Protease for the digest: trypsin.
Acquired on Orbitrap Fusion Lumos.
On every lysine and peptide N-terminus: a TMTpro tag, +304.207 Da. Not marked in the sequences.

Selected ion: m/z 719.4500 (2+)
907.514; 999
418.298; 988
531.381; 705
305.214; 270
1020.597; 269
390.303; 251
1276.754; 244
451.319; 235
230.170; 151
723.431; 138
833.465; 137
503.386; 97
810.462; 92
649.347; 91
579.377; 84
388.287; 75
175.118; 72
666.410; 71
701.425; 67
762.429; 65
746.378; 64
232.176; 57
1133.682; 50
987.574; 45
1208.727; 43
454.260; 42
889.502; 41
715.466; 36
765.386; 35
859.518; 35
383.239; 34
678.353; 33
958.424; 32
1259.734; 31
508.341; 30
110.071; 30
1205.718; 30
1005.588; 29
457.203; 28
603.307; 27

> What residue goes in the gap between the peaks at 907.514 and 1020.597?
Spacing 113.083 -> leucine or isoleucine (L/I), residue mass 113.084.

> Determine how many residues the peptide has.
8 residues in total.

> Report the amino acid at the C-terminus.
Lysine, symbol K.

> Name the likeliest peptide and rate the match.
LLPSGSQK
Match confidence: confident, 99%

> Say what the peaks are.
305.214 -> tag ion | 390.303 -> a1 | 418.298 -> b1 | 451.319 -> y1 | 454.260 -> y6^2 | 457.203 -> internal PSGSQ | 503.386 -> a2 | 531.381 -> b2 | 579.377 -> y2 | 666.410 -> y3 | 715.466 -> b4 | 723.431 -> y4 | 810.462 -> y5 | 859.518 -> b6 | 889.502 -> y6-18 | 907.514 -> y6 | 987.574 -> b7 | 1020.597 -> y7

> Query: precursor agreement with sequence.
+0.4 ppm, based on a calculated m/z of 719.4497.

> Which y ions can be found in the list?
y1, y2, y3, y4, y5, y6 and y7.